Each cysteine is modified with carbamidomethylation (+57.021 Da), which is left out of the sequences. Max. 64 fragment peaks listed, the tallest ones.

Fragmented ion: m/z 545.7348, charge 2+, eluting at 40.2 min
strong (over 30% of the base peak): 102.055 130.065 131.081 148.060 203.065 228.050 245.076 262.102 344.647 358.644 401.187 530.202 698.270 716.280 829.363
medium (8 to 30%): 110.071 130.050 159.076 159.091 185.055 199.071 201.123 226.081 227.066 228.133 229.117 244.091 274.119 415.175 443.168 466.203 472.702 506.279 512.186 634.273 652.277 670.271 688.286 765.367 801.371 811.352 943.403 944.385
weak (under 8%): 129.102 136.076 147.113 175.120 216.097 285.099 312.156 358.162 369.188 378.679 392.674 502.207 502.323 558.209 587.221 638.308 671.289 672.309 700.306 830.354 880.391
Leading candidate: SAM(+15.99)HSWINE
Chance of being right: 0.99
Molecular formula: C46H67N13O16S
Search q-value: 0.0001
Source protein: nucleoside-diphosphate kinase (Mp_1g14450, A0AAF6AQ45)
Organism: Marchantia polymorpha
Observed mass: 1089.455 Da
Labelled peaks:
102.055 → immonium E
110.071 → immonium H
130.050 → y1-H2O
131.081 → a2
148.060 → y1
159.076 → b2
159.091 → immonium W
228.133 → int. IN
244.091 → y2-H2O
245.076 → y2-NH3
262.102 → y2
274.119 → int. SW
285.099 → int. M(+15.99)H
358.162 → y3-NH3
358.644 → b6++
415.175 → a4
443.168 → b4
466.203 → b5-CH4SO
502.207 → a5
512.186 → b5-H2O
530.202 → b5
558.209 → int. M(+15.99)HSW
652.277 → b6-CH4SO
688.286 → a6
698.270 → b6-H2O
716.280 → b6
765.367 → b7-CH4SO
801.371 → a7
811.352 → b7-H2O
829.363 → b7
943.403 → b8

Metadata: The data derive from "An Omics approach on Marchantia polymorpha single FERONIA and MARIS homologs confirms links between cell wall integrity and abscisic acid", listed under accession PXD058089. The biological source of the sample is Marchantia polymorpha. The proteins had been digested by trypsin. The measurements used Q Exactive Plus as the mass spectrometer and HCD for fragmentation.